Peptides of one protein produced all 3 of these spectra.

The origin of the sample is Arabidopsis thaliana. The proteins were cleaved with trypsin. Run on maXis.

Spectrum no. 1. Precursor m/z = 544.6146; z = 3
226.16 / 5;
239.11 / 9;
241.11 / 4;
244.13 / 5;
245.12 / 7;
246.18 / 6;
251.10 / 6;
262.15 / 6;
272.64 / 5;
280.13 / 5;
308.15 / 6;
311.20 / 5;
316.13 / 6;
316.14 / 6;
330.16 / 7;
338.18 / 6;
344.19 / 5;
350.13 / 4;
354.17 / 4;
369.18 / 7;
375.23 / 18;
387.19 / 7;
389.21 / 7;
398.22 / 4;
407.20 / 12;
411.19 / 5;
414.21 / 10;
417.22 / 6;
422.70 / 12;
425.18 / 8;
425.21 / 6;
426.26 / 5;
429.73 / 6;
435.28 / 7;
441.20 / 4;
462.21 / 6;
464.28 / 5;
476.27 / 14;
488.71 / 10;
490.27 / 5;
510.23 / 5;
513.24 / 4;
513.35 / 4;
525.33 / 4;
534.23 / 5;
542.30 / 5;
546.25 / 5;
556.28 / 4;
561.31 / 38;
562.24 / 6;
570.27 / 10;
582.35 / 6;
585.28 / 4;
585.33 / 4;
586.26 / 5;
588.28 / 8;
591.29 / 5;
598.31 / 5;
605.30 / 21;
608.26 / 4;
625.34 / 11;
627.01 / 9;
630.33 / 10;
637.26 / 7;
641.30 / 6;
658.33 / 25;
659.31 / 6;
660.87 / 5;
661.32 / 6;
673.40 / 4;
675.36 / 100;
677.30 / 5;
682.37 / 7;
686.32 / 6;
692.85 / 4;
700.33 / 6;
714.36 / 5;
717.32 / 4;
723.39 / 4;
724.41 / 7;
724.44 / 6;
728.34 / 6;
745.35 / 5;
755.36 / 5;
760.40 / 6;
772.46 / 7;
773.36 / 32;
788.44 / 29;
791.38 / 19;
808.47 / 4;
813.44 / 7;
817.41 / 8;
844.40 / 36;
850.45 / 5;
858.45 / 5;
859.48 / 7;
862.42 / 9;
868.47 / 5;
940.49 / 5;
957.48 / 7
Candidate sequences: {"THVSYANALNWISR": "very strong"}
Fragment ions: 675.36 y(5), 561.31 y(4), 844.40 b(8), 773.36 b(7), 788.44 y(6), 658.33 y(5)-NH3, 375.23 y(3), 407.20 b(4)-H2O, 422.70 b(8)++, 570.27 b(5)-H2O, 414.21 int. LNW, 239.11 b(2), 588.28 b(5), 859.48 y(7), 957.48 b(9), 387.19 b(7)++, 330.16 b(6)++, 245.12 y(2)-NH3, 338.18 b(3), 425.21 b(4), 262.15 y(2), 659.31 b(6), 641.30 b(6)-H2O, 251.10 int. SY, 755.36 b(7)-H2O, 272.64 y(4)-NH3++

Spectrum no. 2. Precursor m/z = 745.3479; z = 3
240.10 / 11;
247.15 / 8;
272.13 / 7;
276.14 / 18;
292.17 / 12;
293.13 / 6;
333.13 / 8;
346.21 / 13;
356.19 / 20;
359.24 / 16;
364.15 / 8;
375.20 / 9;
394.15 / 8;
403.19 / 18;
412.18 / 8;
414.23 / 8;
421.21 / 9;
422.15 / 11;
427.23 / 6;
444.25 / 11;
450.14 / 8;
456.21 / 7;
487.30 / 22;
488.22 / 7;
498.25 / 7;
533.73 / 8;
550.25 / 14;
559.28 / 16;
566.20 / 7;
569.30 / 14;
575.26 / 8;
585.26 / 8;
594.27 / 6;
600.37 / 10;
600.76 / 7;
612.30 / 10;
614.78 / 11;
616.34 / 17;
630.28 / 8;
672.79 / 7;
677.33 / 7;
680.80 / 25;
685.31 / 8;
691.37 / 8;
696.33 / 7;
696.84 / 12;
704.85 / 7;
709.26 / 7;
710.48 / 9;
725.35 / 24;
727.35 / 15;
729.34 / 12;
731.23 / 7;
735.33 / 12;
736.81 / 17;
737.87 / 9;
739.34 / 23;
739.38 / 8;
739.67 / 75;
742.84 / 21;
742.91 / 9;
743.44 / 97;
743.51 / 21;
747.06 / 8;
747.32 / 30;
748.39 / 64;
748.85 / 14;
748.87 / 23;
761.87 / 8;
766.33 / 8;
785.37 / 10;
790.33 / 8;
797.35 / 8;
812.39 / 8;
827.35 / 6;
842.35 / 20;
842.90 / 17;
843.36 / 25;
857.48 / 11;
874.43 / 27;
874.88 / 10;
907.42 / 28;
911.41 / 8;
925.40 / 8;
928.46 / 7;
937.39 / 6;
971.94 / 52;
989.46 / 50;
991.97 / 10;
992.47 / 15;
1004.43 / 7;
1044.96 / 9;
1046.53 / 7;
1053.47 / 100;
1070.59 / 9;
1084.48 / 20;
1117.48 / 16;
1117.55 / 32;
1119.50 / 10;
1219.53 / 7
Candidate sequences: {"KYEEYEFQKDEEEQIAR": "very strong"}
Fragment ions: 1053.47 y(16)++, 739.67 p-NH3+++, 971.94 y(15)++, 989.46 y(8), 1117.55 y(9), 907.42 y(14)++, 874.43 y(7), 680.80 b(10)++, 739.34 p-H2O+++, 487.30 y(4), 842.35 b(6), 403.19 b(3)-H2O, 736.81 b(11)-NH3++, 842.90 y(13)++, 616.34 y(5), 1117.48 b(8), 359.24 y(3), 559.28 y(9)++, 550.25 b(4), 696.84 y(11)++, 292.17 b(2), 614.78 b(9)-NH3++, 422.15 int. YEE, 421.21 b(3), 1044.96 y(16)-NH3++

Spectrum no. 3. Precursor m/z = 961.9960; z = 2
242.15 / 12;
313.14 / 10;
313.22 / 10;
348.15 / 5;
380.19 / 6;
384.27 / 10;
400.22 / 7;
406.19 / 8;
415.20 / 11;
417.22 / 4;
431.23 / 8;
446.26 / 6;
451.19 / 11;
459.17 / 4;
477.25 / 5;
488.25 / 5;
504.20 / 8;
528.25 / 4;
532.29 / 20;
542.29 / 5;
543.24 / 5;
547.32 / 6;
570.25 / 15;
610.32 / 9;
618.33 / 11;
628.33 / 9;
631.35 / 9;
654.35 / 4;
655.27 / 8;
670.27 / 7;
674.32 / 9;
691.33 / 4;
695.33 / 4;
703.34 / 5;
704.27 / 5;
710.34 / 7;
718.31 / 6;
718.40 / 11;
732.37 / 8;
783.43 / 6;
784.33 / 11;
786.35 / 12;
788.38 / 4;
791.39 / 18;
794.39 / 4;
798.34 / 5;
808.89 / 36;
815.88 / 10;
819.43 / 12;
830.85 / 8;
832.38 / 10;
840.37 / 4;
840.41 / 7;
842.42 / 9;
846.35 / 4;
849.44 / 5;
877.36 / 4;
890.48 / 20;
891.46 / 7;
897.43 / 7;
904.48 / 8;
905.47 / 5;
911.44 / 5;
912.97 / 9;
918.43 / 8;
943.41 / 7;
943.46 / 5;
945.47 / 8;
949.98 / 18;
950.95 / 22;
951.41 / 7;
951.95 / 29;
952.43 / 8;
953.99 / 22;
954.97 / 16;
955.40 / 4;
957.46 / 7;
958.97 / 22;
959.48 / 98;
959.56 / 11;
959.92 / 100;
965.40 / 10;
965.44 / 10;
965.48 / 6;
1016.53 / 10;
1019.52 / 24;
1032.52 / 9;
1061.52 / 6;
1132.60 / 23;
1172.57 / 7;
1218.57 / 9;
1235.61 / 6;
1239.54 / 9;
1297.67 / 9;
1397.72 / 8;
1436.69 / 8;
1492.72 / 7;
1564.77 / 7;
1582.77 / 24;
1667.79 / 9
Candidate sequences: {"AGLVADTYLEATSVTHFK": "very strong"}
Fragment ions: 1582.77 y(14), 1019.52 y(9), 1132.60 y(10), 890.48 y(8), 532.29 y(4), 791.39 b(8), 242.15 b(3), 819.43 y(7), 718.40 y(6), 631.35 y(5), 610.32 b(7)-H2O, 628.33 b(7), 431.23 y(3), 904.48 b(9), 1564.77 y(14)-H2O

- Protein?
  DNA replication licensing factor MCM7 (MCM7, P43299).

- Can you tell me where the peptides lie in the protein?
  AGLVADTYLEATSVTHFK (284-301), KYEEYEFQKDEEEQIAR (303-319), THVSYANALNWISR (670-683).

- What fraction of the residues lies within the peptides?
  They cover 49 of 716 residues (7%).